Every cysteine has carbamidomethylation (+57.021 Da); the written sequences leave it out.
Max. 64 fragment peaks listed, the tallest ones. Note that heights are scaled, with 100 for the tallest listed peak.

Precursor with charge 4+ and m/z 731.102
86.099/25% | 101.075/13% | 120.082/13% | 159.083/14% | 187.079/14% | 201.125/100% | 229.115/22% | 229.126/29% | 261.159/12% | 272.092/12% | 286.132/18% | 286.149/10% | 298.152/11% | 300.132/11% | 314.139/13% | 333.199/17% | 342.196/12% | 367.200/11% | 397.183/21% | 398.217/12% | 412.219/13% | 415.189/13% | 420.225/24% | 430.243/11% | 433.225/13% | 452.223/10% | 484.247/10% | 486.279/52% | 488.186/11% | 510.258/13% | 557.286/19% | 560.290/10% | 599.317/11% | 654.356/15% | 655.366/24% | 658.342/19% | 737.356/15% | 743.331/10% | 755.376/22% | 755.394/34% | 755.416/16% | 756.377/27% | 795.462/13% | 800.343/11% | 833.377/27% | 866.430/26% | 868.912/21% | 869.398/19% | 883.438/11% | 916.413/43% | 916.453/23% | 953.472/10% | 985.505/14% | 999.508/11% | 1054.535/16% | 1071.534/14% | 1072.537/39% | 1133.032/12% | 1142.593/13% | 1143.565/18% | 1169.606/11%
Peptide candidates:
  DLLSTQPSETLASSDSFASTQPTHSWK	highly likely
Bonds covered: 12 of 26
Protein match: Survival of motor neuron-related-splicing factor 30 (SMNDC1, O75940)
Location: 48-74
Annotated peaks: 201.13 (a(2)) | 1072.54 (b(10)) | 755.39 (b(7)) | 833.38 (y(15)^2) | 866.43 (y(7)-NH3) | 86.10 (imm L/I) | 420.23 (y(3)) | 229.12 (b(2)) | 755.38 (y(6)) | 868.91 (y(16)^2) | 658.34 (b(6)) | 557.29 (y(4)) | 737.36 (y(13)-H2O^2) | 1071.53 (y(9)) | 433.23 (y(7)-H2O^2) | 120.08 (imm F) | 342.20 (b(3)) | 883.44 (y(7)) | 953.47 (b(9)-H2O)

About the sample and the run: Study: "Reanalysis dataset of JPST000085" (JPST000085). Material from Homo sapiens was analysed. Recorded for this sample: strain: 585A1 induced pluripotent stem cell line; material: cells. Protease used: trypsin. Analysis was carried out on TripleTOF 5600.